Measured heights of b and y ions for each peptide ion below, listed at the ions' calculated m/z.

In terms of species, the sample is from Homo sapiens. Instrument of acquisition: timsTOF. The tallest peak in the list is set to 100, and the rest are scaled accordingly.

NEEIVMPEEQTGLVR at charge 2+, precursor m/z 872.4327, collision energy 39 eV
244.093 27 b2
274.187 25 y2
373.135 100 b3
486.219 47 b4
545.341 34 y5
585.288 90 b5
673.399 23 y6
716.328 17 b6
813.381 34 b7
931.484 23 y8
1028.537 36 y9
1159.578 39 y10
1199.525 19 b10
1258.646 17 y11
1371.730 14 y12

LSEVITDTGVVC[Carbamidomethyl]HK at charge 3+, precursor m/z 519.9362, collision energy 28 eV
444.202 53 y3
458.221 30 y8^2
508.745 60 y9^2
543.271 68 y4
614.821 100 y11^2
699.361 52 y6
722.859 65 y13^2
800.408 34 y7
915.435 68 y8
1016.483 48 y9
1114.599 38 b11
1129.567 16 y10

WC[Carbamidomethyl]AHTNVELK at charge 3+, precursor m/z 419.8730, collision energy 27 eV
260.197 72 y2
352.203 22 y6^2
389.239 64 y3
420.732 75 y7^2
456.251 100 y8^2
488.308 72 y4
536.266 64 y9^2
602.351 31 y5
703.398 23 y6
770.304 48 b6
840.457 58 y7
869.372 35 b7
911.495 42 y8

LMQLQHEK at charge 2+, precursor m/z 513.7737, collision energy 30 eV
276.155 45 y2
373.190 47 b3
413.214 65 y3
486.274 19 b4
541.273 26 y4
654.357 23 y5
782.416 100 y6
880.435 57 b7
913.456 19 y7

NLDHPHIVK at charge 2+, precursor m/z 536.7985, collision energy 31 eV
246.181 24 y2
343.161 20 b3
480.220 15 b4
496.324 27 y4
577.273 13 b5
593.377 53 y5
714.332 100 b6
730.436 21 y6
827.416 29 b7
845.463 22 y7
926.484 18 b8
958.547 20 y8